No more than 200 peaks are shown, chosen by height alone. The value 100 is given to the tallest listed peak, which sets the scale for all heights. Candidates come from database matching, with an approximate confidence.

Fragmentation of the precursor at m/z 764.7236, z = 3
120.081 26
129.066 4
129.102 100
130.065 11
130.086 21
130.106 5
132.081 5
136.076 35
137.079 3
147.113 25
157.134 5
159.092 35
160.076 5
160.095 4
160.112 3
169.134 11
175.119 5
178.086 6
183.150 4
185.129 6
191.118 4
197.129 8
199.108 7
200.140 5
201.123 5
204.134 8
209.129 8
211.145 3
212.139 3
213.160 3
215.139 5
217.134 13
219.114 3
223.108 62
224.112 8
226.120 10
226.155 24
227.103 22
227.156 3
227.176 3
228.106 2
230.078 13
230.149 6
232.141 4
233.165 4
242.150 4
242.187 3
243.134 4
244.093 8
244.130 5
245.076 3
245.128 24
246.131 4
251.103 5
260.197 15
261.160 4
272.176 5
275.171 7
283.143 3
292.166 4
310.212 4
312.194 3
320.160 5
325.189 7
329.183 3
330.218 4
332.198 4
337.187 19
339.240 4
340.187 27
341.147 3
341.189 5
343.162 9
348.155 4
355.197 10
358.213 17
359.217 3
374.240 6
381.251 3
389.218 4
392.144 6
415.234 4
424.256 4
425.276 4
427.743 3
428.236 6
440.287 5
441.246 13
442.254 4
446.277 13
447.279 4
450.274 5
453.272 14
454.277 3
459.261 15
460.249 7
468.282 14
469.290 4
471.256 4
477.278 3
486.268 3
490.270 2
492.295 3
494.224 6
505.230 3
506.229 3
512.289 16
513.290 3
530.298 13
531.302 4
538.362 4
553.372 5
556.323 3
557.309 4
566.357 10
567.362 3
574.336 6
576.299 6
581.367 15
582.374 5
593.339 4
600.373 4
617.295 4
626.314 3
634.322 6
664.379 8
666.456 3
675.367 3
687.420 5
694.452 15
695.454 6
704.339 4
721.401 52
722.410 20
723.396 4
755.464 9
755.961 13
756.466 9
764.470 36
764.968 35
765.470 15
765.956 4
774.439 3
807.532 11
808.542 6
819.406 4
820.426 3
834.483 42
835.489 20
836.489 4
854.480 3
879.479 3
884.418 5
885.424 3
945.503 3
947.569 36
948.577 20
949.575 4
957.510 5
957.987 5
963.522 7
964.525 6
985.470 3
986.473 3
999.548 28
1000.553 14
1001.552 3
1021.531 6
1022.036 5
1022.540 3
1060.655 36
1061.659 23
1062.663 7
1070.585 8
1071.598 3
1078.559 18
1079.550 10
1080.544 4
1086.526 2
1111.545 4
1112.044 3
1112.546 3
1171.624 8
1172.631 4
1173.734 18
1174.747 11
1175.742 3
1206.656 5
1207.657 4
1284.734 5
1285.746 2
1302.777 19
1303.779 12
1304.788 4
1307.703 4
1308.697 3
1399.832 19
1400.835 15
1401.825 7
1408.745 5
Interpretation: SYKDNLYTTKDEFLQWIK (99%)
Mods: none; Theoretical neutral mass: 2291.1474 Da; Cleavages seen: 13 of 17; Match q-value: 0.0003; Precursor neutral mass: 2291.149 Da
Matched peaks:
ion	m/z
immonium F	120.081
y1-H2O	129.102
y1-NH3	130.086
y1-H2O 13C	130.106
immonium Y	136.076
immonium Y 13C	137.079
y1	147.113
immonium W	159.092
immonium W 13C	160.095
a2	223.108
a2 13C	224.112
y2-H2O	242.187
b2	251.103
y2	260.197
internal DNL	343.162
internal FLQ	389.218
internal DEF	392.144
y3	446.277
y3 13C	447.279
internal KDNL	471.256
b4	494.224
internal DEFL	505.230
internal DNLY	506.229
y4-H2O	556.323
y4-NH3	557.309
y4	574.336
y5	687.420
y6	834.483
y6 13C	835.489
y6 13C2	836.489
b7	884.418
b7 13C	885.424
y7	963.522
y7 13C	964.525
b8	985.470
b8 13C	986.473
y16++	1021.531
y16++ 13C	1022.036
y16++ 13C2	1022.540
y8	1078.559
y9	1206.656
y9 13C	1207.657
y10	1307.703
y10 13C	1308.697
y11	1408.745

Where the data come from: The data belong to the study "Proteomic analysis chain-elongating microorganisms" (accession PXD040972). Experimental condition: organism: Clostridium kluyveri-dominated enrichment culture; material: cell pellet; medium: mineral medium. Proteolytic enzyme: trypsin. Run on Q Exactive, fragmented with HCD.